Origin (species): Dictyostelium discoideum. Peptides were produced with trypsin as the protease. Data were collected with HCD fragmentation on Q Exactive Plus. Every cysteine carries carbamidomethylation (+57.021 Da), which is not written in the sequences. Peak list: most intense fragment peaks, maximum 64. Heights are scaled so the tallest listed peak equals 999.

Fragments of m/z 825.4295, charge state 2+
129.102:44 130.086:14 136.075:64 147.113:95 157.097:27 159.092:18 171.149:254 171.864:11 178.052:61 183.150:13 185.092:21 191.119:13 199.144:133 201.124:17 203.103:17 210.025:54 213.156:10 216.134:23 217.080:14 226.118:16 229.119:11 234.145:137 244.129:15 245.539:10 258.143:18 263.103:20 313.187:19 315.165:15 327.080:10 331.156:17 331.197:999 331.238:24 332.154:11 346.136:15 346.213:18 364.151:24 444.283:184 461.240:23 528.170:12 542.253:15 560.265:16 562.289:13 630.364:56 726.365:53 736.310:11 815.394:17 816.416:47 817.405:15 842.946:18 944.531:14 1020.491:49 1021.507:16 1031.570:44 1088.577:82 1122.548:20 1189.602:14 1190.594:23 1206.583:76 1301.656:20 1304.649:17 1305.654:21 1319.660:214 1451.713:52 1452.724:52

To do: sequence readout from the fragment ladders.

The neutral mass is 1648.844 Da for the 2+ precursor at m/z 825.4295.

We read the y series from the C-terminus, starting from water plus a proton (19.018):
y1 147.113: +128.095 = K
y2 234.145: +87.032 = S
y3 331.197: +97.052 = P
y4 444.283: +113.086 = L/I
y5 630.364: +186.081 = W
y ion 944.531: +314.167 = tentatively K + W, order unknown
y ion 1031.570: +87.039 = S
y ion 1088.577: +57.007 = G
y ion 1304.649: +216.072 = tentatively D + T, or E + S, order unknown
y ion 1451.713: +147.064 = F
The whole peptide (MH+) lies 198.14 above the last y ion, matching a gap consistent with V + V

b series, reading in from the N-terminus, initial value a proton (1.007):
b2 199.144: +198.137 = a gap consistent with V + V
b3 346.213: +147.069 = F
b4 461.240: +115.027 = D
b5 562.289: +101.049 = T
b ion 1020.491: +458.202 = a gap that this step does not resolve
b ion 1206.583: +186.092 = W
b ion 1319.660: +113.077 = L/I
The gap from the last b ion to the whole peptide (MH+, less water) is 312.18, which corresponds to a gap that this step does not resolve

Together the steps give [198.137 Da]FDTGS[314.167 Da]WLPSK, with each open stretch written as its mass. L = Leu or Ile.

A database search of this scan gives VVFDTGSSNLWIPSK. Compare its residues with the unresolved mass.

198.137 = VV (calculated 198.137)
314.167 = SNL (calculated 314.159)
The peptide's calculated mass is 1648.846 Da.

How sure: very high
Ions assigned:
y1-H2O: 129.10
y1-NH3: 130.09
y1: 147.11
PS-CO internal: 157.10
immonium W: 159.09
a2: 171.15
PS internal: 185.09
b2: 199.14
y2-H2O: 216.13
DT internal: 217.08
y2: 234.15
FD internal: 263.10
y3-H2O: 313.19
SNL internal: 315.17
y3: 331.20
GSSN internal: 346.14
b3: 346.21
FDT internal: 364.15
y4: 444.28
b4: 461.24
b5: 562.29
y5: 630.36
y13++: 726.37
p-H2O++: 816.42
y8: 944.53
b10: 1020.49
y9: 1031.57
y10: 1088.58
y11: 1189.60
b11: 1206.58
b12-H2O: 1301.66
y12: 1304.65
y12 isotope: 1305.65
b12: 1319.66
y13: 1451.71
y13 isotope: 1452.72